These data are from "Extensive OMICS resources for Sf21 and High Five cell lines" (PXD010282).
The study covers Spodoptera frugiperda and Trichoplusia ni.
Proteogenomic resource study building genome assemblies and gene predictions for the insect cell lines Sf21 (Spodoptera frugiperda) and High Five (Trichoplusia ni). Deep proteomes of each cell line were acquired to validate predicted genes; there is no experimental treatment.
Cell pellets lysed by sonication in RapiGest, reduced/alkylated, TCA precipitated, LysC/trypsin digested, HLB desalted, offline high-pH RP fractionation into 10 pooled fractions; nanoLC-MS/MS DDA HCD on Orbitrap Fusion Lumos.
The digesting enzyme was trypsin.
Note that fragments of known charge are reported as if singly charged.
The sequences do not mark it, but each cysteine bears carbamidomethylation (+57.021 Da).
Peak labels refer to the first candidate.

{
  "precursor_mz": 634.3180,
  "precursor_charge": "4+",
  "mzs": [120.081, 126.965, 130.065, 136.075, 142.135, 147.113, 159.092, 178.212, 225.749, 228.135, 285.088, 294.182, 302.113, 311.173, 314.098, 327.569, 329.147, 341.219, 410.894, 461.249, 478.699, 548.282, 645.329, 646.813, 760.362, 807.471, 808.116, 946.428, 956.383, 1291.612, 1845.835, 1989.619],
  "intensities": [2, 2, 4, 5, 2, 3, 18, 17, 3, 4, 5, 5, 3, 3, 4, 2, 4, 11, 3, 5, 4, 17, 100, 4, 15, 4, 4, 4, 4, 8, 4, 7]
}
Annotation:
ion	m/z
y4	461.249
y5	548.282
y6	645.329
y7	760.362
y8	946.428
b3	329.147
b11	1291.612
int(WD)	302.113
imm(Y)	136.075
imm(W)	159.092
Proposed sequence: AEQTAYKLEQEIALWDPSTNAR
Conf.: fairly high
Competing matches: n/a
Formula: C111H172N30O38; Monoisotopic mass: 2533.2449 Da; Bonds covered: 7 of 21; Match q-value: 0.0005; Taxon: Trichoplusia ni; Residues whose order the peaks leave open: A1-Q3, T4-E11, I12-L14, T19-R22